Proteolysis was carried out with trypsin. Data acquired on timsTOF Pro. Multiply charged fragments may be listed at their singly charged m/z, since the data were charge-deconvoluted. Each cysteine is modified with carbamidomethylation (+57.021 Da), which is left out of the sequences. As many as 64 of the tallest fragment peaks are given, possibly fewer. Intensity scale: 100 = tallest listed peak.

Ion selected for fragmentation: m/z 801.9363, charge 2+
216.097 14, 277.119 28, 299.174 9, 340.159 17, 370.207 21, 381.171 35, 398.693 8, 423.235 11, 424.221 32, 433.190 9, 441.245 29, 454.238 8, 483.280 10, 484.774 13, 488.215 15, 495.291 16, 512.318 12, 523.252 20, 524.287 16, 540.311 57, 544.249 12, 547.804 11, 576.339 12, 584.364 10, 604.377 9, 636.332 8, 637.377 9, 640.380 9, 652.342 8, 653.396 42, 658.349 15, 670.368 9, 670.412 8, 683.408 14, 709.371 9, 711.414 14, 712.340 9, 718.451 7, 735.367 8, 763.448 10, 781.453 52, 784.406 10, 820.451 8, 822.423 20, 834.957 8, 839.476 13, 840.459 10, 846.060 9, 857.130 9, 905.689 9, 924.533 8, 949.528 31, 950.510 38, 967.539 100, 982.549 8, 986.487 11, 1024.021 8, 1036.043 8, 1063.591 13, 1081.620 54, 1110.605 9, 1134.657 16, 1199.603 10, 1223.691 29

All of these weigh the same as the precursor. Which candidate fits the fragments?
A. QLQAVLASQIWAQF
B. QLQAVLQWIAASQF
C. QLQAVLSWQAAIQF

(B)

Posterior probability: 0.99
Peak labels:
ion	m/z
int SQ	216.097
y2-NH3	277.119
b3	370.207
y3	381.171
b4-H2O	423.235
b4-NH3	424.221
b4	441.245
a5	512.318
y5	523.252
b5	540.311
y6	636.332
b6	653.396
b7-H2O	763.448
b7	781.453
y7	822.423
b8-H2O	949.528
b8-NH3	950.510
b8	967.539
b9-NH3	1063.591